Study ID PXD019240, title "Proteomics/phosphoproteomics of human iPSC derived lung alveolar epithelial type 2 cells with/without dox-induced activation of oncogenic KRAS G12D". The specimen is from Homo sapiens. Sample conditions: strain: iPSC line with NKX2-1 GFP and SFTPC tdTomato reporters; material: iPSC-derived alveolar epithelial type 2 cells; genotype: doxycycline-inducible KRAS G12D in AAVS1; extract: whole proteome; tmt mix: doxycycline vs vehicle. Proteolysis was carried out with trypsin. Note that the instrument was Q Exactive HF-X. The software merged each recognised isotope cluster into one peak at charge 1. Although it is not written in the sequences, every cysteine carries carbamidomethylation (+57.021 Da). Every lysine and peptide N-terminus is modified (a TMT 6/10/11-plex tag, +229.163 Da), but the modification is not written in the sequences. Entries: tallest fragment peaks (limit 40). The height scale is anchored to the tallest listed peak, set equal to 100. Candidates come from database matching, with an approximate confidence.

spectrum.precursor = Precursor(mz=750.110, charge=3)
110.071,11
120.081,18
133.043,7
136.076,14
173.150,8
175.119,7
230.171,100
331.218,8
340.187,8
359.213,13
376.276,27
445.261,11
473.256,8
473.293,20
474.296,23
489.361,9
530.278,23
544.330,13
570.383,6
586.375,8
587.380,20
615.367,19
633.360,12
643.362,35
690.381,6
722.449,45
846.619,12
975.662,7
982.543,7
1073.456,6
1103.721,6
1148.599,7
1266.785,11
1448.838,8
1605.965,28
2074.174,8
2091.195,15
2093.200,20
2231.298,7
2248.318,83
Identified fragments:
- cleaved tag, 230.17
- precursor, 2248.32
- b4, 643.36
- y9, 1605.97
- y1, 376.28
- b3, 530.28
- a4, 615.37
- Imm-Y, 136.08
- b1, 359.21
- y3, 846.62
- a2, 445.26
- y6, 1266.79
- y2, 489.36
- a1, 331.22
- b2, 473.26
- int PLE, 340.19
- y4, 975.66
- b7, 982.54
- y5, 1103.72
Best candidate: ENGLPLEYQEKLK
ID confidence: very strong
Modifications: only the fixed ones; Calculated mass: 2247.3083 Da; From protein: Gamma-glutamylcyclotransferase (GGCT, O75223); Position in protein: 149-161; Observed mass: 2247.308 Da; Stretches of unproven order: P5-E7